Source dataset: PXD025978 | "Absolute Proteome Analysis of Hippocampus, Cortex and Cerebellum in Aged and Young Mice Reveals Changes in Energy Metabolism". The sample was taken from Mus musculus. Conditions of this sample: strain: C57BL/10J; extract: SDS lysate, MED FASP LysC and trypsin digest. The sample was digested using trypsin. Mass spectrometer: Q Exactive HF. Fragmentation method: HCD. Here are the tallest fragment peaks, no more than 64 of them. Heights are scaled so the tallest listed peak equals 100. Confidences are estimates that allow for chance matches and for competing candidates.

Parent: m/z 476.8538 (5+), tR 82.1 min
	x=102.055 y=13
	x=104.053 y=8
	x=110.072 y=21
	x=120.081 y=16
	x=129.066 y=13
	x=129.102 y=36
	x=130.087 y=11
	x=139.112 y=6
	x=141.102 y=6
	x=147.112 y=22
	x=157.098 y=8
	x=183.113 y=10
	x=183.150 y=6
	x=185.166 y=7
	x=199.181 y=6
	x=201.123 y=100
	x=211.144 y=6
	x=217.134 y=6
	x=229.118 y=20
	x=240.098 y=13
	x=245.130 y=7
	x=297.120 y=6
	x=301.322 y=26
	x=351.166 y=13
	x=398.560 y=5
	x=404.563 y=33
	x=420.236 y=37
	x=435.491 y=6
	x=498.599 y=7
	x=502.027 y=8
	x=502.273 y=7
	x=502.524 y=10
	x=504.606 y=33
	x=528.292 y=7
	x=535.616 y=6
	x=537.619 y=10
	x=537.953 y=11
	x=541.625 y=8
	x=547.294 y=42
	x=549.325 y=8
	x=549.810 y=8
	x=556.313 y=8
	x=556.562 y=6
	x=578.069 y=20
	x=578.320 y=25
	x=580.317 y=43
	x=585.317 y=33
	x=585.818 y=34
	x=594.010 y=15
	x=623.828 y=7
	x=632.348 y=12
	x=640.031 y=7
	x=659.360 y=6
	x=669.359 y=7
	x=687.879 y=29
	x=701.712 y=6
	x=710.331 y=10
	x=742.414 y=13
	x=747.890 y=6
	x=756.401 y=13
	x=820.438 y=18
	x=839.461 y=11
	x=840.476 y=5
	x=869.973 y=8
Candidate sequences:
1. DLEQGVVGAHGLLCRLSDRVDK, 0.90
Modified residues: none | Formula: C100H170N32O33S | Monoisotopic mass: 2379.2329 Da | Precursor mass error: -0.1 ppm | Matched intensity: 44% | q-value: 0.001 | From protein: Glyoxylate reductase/hydroxypyruvate reductase (Grhpr, Q91Z53) | Location: 44-65 | Organism: Mus musculus | Observed mass: 2379.233 Da | Order not shown by the fragments: D1-L2, E3-V6, G11-D21
Interpreted peaks: a2 201.123, y16+++ 580.317, y15+++ 547.294, y1-H2O 129.102, y13+++ 504.606, y12++ 687.879, y1 147.112, imm H 110.072, b2 229.118, y15++ 820.438, imm E 102.055, internal-GA 129.066, y1-NH3 130.087, y16++ 869.973, internal-GV 157.098, y14+++ 528.292, y13-NH3++ 747.890